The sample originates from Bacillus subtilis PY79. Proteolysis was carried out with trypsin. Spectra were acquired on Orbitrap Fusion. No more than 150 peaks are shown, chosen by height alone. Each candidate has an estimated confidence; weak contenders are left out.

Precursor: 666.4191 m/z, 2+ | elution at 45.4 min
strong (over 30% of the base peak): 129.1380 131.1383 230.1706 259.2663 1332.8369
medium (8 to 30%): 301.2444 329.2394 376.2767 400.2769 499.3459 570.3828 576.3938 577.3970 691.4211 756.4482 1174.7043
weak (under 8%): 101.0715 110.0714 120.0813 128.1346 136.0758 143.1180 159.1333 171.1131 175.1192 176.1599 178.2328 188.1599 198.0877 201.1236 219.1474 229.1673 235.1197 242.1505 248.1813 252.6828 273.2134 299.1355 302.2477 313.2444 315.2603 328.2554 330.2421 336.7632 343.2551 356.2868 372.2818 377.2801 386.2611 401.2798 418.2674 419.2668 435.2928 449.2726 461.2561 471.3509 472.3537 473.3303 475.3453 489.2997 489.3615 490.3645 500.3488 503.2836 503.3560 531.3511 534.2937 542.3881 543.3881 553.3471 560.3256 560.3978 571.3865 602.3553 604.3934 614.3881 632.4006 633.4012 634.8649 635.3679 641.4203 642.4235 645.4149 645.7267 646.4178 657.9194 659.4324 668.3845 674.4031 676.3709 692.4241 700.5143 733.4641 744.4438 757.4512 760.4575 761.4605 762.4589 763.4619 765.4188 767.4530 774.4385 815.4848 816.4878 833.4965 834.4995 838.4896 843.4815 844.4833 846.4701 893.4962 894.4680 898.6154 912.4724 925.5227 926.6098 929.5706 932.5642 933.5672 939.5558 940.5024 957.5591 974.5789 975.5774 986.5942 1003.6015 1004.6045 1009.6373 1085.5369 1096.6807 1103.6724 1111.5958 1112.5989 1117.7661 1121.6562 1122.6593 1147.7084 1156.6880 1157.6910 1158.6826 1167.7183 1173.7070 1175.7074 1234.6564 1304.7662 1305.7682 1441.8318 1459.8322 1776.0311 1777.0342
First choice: [+229.1629]-VAVEQSLK[+229.1629] 98%
Modifications: a TMT 6/10/11-plex tag on the N-terminus and a TMT 6/10/11-plex tag on K8
Mass error: +0.8 ppm
Bond coverage: 6 of 7
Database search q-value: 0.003
Species: Bacillus subtilis
Neutral mass: 1330.824 Da
Residues the ladder does not order: E4-Q5
Annotated peaks:
y1 +K[+229.1629]	376.2767
y2 +L	489.3615
y3 +S	576.3938
y5 +EQ	833.4965
y6 +V	932.5642
y7 +A	1003.6015
b1 +[+229.1629]-V	329.2394
b2 +A	400.2769
b3 +V	499.3459
b5 +EQ	756.4482
b6 +S	843.4815
y5-H2O	815.4848
a1	301.2444
a2	372.2818
a3	471.3509
Q immonium	101.0715
whole tag	230.1706
reporter ion	128.1346
reporter ion	129.1380
reporter ion	131.1383
a1+i	302.2477
b1+i	330.2421
y1+i	377.2801
b2+i	401.2798
a3+i	472.3537
y2+i	490.3645
b3+i	500.3488
y3+i	577.3970
b5+i	757.4512
y5-H2O+i	816.4878
y5+i	834.4995
y6+i	933.5672